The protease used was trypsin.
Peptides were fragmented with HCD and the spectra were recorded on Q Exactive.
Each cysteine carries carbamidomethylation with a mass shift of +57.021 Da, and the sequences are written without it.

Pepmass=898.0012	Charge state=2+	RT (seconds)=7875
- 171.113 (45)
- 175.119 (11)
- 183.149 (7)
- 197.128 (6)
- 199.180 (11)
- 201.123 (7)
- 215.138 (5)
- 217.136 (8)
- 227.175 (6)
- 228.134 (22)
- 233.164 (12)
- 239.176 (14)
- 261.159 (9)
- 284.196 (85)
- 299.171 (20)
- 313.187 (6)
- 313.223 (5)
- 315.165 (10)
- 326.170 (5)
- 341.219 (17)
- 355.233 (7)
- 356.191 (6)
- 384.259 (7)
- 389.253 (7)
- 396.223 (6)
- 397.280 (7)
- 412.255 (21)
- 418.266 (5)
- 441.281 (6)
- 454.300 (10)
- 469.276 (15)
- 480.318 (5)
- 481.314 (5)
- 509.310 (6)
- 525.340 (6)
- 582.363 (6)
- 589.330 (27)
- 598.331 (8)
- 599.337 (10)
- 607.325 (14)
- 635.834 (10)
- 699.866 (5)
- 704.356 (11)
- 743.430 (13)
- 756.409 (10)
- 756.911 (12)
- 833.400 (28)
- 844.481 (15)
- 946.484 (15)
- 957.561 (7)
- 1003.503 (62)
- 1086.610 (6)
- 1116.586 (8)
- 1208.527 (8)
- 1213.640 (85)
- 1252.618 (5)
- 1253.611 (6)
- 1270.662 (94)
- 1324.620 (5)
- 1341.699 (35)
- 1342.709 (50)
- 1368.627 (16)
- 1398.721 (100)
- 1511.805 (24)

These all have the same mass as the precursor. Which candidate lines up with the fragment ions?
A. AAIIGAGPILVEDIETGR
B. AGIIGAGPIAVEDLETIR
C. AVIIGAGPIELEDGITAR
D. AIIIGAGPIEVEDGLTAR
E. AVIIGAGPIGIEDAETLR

Candidate E, AVIIGAGPIGIEDAETLR. b and y ions that find a matching peak: 1 for A, 4 for B, 18 for C, 1 for D and 23 for E.

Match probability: 0.99
What each peak is:
175.12,y1
389.25,y3
589.33,y5
704.36,y6
833.40,y7
946.48,y8
1003.50,y9
1116.59,y10
1213.64,y11
607.33,y11²⁺
1270.66,y12
635.83,y12²⁺
1341.70,y13
1398.72,y14
699.87,y14²⁺
1511.81,y15
756.41,y15²⁺
171.11,b2
284.20,b3
397.28,b4
454.30,b5
525.34,b6
582.36,b7
197.13,TL-H2O internal
199.18,II-CO internal
215.14,TL internal
227.18,II internal
299.17,IGAG internal
355.23,IIGA internal
756.91,y15²⁺ isotope
1342.71,y13 isotope